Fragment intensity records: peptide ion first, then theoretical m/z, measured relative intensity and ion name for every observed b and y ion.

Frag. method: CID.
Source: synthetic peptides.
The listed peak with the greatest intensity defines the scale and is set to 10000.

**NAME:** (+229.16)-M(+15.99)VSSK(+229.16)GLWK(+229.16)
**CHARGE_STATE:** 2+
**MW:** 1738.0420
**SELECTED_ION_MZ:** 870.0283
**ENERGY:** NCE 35
|| ProductMz || Relative intensity || ion ||
|| 376.276 || 10000 || y1 ||
|| 377.206 || 4600 || b1 ||
|| 476.274 || 2000 || b2 ||
|| 504.302 || 600 || b5++ ||
|| 532.812 || 500 || b6++ ||
|| 545.363 || 1899 || y5++ ||
|| 562.355 || 7002 || y2 ||
|| 563.306 || 2200 || b3 ||
|| 588.879 || 2600 || y6++ ||
|| 632.395 || 2300 || y7++ ||
|| 650.338 || 3799 || b4 ||
|| 675.439 || 1801 || y3 ||
|| 681.929 || 8398 || y8++ ||
|| 682.394 || 2100 || b8++ ||
|| 732.461 || 7100 || y4 ||
|| 1007.596 || 3601 || b5 ||
|| 1064.617 || 400 || b6 ||
|| 1089.719 || 2400 || y5 ||
|| 1176.750 || 3999 || y6 ||
|| 1177.702 || 3799 || b7 ||
|| 1263.782 || 6201 || y7 ||
|| 1362.851 || 7202 || y8 ||
|| 1363.781 || 8198 || b8 ||
//

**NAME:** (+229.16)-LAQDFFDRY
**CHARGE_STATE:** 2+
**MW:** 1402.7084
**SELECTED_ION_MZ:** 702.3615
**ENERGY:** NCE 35
|| ProductMz || Relative intensity || ion ||
|| 338.182 || 3301 || y2 ||
|| 343.254 || 1899 || b1 ||
|| 374.177 || 600 || y5++ ||
|| 414.291 || 800 || b2 ||
|| 453.209 || 200 || y3 ||
|| 542.350 || 1000 || b3 ||
|| 600.278 || 200 || y4 ||
|| 611.825 || 6299 || b8++ ||
|| 657.377 || 10000 || b4 ||
|| 747.346 || 7700 || y5 ||
|| 804.445 || 1400 || b5 ||
|| 862.373 || 500 || y6 ||
|| 951.514 || 1100 || b6 ||
|| 990.432 || 600 || y7 ||
|| 1061.469 || 1600 || y8 ||
|| 1066.541 || 4700 || b7 ||
|| 1222.642 || 100 || b8 ||
//

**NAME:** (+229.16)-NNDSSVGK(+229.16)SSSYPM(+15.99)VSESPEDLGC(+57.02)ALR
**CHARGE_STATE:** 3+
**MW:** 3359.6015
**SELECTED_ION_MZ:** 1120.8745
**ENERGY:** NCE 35
|| ProductMz || Relative intensity || ion ||
|| 573.283 || 4167 || b3 ||
|| 630.851 || 833 || b8++ ||
|| 674.367 || 833 || b9++ ||
|| 689.376 || 10000 || y6 ||
|| 717.883 || 1666 || b10++ ||
|| 761.399 || 2500 || b11++ ||
|| 804.403 || 1666 || y7 ||
|| 838.885 || 1666 || y15++ ||
|| 842.931 || 6665 || b12++ ||
|| 846.415 || 1666 || b6 ||
|| 891.457 || 833 || b13++ ||
|| 920.416 || 833 || y16++ ||
|| 933.446 || 1666 || y8 ||
|| 964.975 || 2500 || b14++ ||
|| 1014.509 || 2500 || b15++ ||
|| 1030.499 || 4167 || y9 ||
|| 1058.025 || 2500 || b16++ ||
|| 1166.062 || 1666 || b18++ ||
|| 1246.573 || 1666 || y11 ||
|| 1258.104 || 2500 || y21++ ||
|| 1279.110 || 1666 || b20++ ||
|| 1333.605 || 3333 || y12 ||
|| 1336.624 || 9165 || b21++ ||
|| 1393.166 || 833 || b22++ ||
|| 1394.670 || 5000 || y24++ ||
|| 1432.674 || 833 || y13 ||
|| 1593.752 || 2500 || b26++ ||
|| 1676.762 || 2500 || y15 ||
|| 1684.854 || 1666 || b12 ||
//

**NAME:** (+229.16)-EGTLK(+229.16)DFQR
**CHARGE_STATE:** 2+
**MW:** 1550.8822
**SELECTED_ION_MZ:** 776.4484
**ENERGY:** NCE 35
|| ProductMz || Relative intensity || ion ||
|| 303.178 || 300 || y2 ||
|| 359.213 || 700 || b1 ||
|| 416.234 || 500 || b2 ||
|| 450.246 || 7798 || y3 ||
|| 494.316 || 200 || b5++ ||
|| 517.282 || 400 || b3 ||
|| 518.311 || 300 || y6++ ||
|| 551.829 || 1801 || b6++ ||
|| 565.273 || 900 || y4 ||
|| 568.835 || 400 || y7++ ||
|| 597.346 || 4500 || y8++ ||
|| 625.363 || 400 || b7++ ||
|| 630.366 || 300 || b4 ||
|| 689.393 || 1300 || b8++ ||
|| 922.531 || 400 || y5 ||
|| 987.624 || 1100 || b5 ||
|| 1035.615 || 500 || y6 ||
|| 1102.651 || 10000 || b6 ||
|| 1136.662 || 200 || y7 ||
|| 1193.684 || 1400 || y8 ||
|| 1249.719 || 100 || b7 ||
|| 1377.778 || 1600 || b8 ||
//

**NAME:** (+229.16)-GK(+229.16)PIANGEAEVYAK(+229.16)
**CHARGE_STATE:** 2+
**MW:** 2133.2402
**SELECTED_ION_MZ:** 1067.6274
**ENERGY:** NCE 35
|| ProductMz || Relative intensity || ion ||
|| 376.276 || 3000 || y1 ||
|| 447.313 || 2500 || y2 ||
|| 548.848 || 200 || b7++ ||
|| 610.376 || 5498 || y3 ||
|| 613.369 || 1100 || b8++ ||
|| 640.838 || 100 || y10++ ||
|| 644.450 || 7900 || b2 ||
|| 648.887 || 1200 || b9++ ||
|| 697.380 || 200 || y11++ ||
|| 709.445 || 3799 || y4 ||
|| 713.409 || 3701 || b10++ ||
|| 741.502 || 600 || b3 ||
|| 762.943 || 3000 || b11++ ||
|| 838.487 || 1400 || y5 ||
|| 844.475 || 1700 || b12++ ||
|| 854.586 || 3101 || b4 ||
|| 879.993 || 900 || b13++ ||
|| 909.524 || 4199 || y6 ||
|| 924.535 || 2300 || y13++ ||
|| 925.624 || 2300 || b5 ||
|| 1038.567 || 800 || y7 ||
|| 1039.666 || 2800 || b6 ||
|| 1095.588 || 2600 || y8 ||
|| 1096.688 || 1400 || b7 ||
|| 1209.631 || 2500 || y9 ||
|| 1225.730 || 3601 || b8 ||
|| 1280.668 || 3401 || y10 ||
|| 1296.768 || 1300 || b9 ||
|| 1393.752 || 300 || y11 ||
|| 1425.810 || 4399 || b10 ||
|| 1490.805 || 10000 || y12 ||
|| 1524.879 || 3501 || b11 ||
|| 1687.942 || 2400 || b12 ||
|| 1758.979 || 2100 || b13 ||
//

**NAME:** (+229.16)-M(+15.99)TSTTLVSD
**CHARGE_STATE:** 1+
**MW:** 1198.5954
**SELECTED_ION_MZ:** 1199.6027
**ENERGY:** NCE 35
|| ProductMz || Relative intensity || ion ||
|| 377.206 || 100 || b1 ||
|| 478.253 || 300 || b2 ||
|| 565.285 || 400 || b3 ||
|| 666.333 || 800 || b4 ||
|| 767.381 || 2100 || b5 ||
|| 823.404 || 300 || y8 ||
|| 880.465 || 5298 || b6 ||
|| 979.533 || 10000 || b7 ||
|| 1066.565 || 3701 || b8 ||
//

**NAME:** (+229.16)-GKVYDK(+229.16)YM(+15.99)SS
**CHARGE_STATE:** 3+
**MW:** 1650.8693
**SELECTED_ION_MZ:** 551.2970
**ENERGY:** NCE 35
|| ProductMz || Relative intensity || ion ||
|| 193.082 || 678 || y2 ||
|| 257.681 || 339 || b3++ ||
|| 287.192 || 509 || b1 ||
|| 339.213 || 339 || b4++ ||
|| 340.117 || 1526 || y3 ||
|| 396.726 || 847 || b5++ ||
|| 415.287 || 1865 || b2 ||
|| 503.181 || 3053 || y4 ||
|| 514.355 || 6440 || b3 ||
|| 569.768 || 3560 || y7++ ||
|| 575.355 || 8137 || b6++ ||
|| 619.302 || 1357 || y8++ ||
|| 656.887 || 10000 || b7++ ||
|| 677.418 || 2204 || b4 ||
|| 683.350 || 339 || y9++ ||
|| 730.405 || 8642 || b8++ ||
|| 773.921 || 339 || b9++ ||
|| 792.445 || 678 || b5 ||
|| 860.439 || 678 || y5 ||
|| 975.465 || 1357 || y6 ||
//

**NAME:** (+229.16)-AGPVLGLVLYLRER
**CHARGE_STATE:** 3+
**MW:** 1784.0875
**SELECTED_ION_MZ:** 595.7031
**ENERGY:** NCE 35
|| ProductMz || Relative intensity || ion ||
|| 175.119 || 886 || y1 ||
|| 230.635 || 1646 || y3++ ||
|| 287.177 || 253 || y4++ ||
|| 301.207 || 759 || b1 ||
|| 304.162 || 506 || y2 ||
|| 358.229 || 886 || b2 ||
|| 368.709 || 506 || y5++ ||
|| 425.251 || 759 || y6++ ||
|| 455.282 || 253 || b3 ||
|| 460.263 || 759 || y3 ||
|| 474.785 || 1266 || y7++ ||
|| 531.327 || 1646 || y8++ ||
|| 554.350 || 4558 || b4 ||
|| 559.838 || 1140 || y9++ ||
|| 573.347 || 2913 || y4 ||
|| 616.380 || 506 || y10++ ||
|| 665.914 || 380 || y11++ ||
|| 667.434 || 1140 || b5 ||
|| 714.440 || 759 || y12++ ||
|| 724.456 || 7090 || b6 ||
|| 736.410 || 1898 || y5 ||
|| 741.474 || 2913 || b12++ ||
|| 742.951 || 2532 || y13++ ||
|| 805.995 || 10000 || b13++ ||
|| 837.540 || 3418 || b7 ||
|| 849.494 || 1393 || y6 ||
|| 936.608 || 1266 || b8 ||
|| 948.562 || 633 || y7 ||
|| 1049.692 || 380 || b9 ||
|| 1118.668 || 127 || y9 ||
//

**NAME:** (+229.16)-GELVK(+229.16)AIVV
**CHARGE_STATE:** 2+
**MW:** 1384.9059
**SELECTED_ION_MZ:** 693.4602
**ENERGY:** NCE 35
|| ProductMz || Relative intensity || ion ||
|| 416.234 || 600 || b2 ||
|| 429.305 || 100 || y6++ ||
|| 493.326 || 1700 || b5++ ||
|| 529.318 || 5698 || b3 ||
|| 550.368 || 600 || y8++ ||
|| 585.387 || 9302 || b7++ ||
|| 628.387 || 500 || b4 ||
|| 634.921 || 10000 || b8++ ||
|| 758.534 || 600 || y5 ||
|| 857.602 || 400 || y6 ||
|| 970.686 || 500 || y7 ||
|| 985.645 || 100 || b5 ||
|| 1056.682 || 100 || b6 ||
|| 1099.729 || 100 || y8 ||
//

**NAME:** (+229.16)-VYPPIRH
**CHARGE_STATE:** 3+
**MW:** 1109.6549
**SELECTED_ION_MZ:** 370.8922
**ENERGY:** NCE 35
|| ProductMz || Relative intensity || ion ||
|| 156.077 || 500 || y1 ||
|| 261.661 || 500 || y4++ ||
|| 310.187 || 4299 || y5++ ||
|| 312.178 || 700 || y2 ||
|| 329.239 || 1100 || b1 ||
|| 425.262 || 1801 || y3 ||
|| 478.300 || 1801 || b6++ ||
|| 492.302 || 10000 || b2 ||
|| 522.315 || 8599 || y4 ||
|| 589.355 || 200 || b3 ||
|| 619.367 || 300 || y5 ||
//

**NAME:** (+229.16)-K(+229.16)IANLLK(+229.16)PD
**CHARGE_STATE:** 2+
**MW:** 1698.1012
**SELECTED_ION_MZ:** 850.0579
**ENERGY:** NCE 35
|| ProductMz || Relative intensity || ion ||
|| 443.300 || 300 || b4++ ||
|| 499.842 || 300 || b5++ ||
|| 500.305 || 300 || y7++ ||
|| 556.384 || 300 || b6++ ||
|| 556.847 || 300 || y8++ ||
|| 587.428 || 2400 || b1 ||
|| 588.355 || 1400 || y3 ||
|| 700.512 || 1100 || b2 ||
|| 701.440 || 1000 || y4 ||
|| 735.013 || 10000 || b7++ ||
|| 771.549 || 2300 || b3 ||
|| 783.539 || 1500 || b8++ ||
|| 814.524 || 500 || y5 ||
|| 885.592 || 1600 || b4 ||
|| 928.567 || 500 || y6 ||
|| 998.676 || 2300 || b5 ||
|| 999.604 || 1801 || y7 ||
|| 1111.760 || 3301 || b6 ||
|| 1112.688 || 2900 || y8 ||
|| 1469.018 || 200 || b7 ||
//